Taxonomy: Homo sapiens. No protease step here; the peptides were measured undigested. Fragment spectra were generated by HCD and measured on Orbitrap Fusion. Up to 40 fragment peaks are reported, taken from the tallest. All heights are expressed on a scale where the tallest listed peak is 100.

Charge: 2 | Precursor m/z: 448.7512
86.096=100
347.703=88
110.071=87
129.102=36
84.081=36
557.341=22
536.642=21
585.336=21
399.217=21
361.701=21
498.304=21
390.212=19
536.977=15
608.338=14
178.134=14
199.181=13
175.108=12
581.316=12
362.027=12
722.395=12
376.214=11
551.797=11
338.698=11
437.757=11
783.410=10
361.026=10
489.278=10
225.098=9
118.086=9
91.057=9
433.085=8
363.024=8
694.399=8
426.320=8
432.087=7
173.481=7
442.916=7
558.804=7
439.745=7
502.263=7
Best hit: ILRDSHGV
Est. probability: 0.99
PTMs: none
Chemical formula: C38H65N13O12
Theoretical neutral mass: 895.4876 Da
Mass error: +0.3 ppm
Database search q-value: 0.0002
Neutral mass: 895.488 Da
Fragment matches:
- 86.10: imm L/I
- 110.07: imm H
- 118.09: y1
- 175.11: y2
- 199.18: a2
- 225.10: internal SH
- 361.70: b6^2
- 390.21: b7^2
- 439.75: prec-H2O^2
- 498.30: b4
- 557.34: a5
- 585.34: b5
- 694.40: a6
- 722.40: b6
- 783.41: y7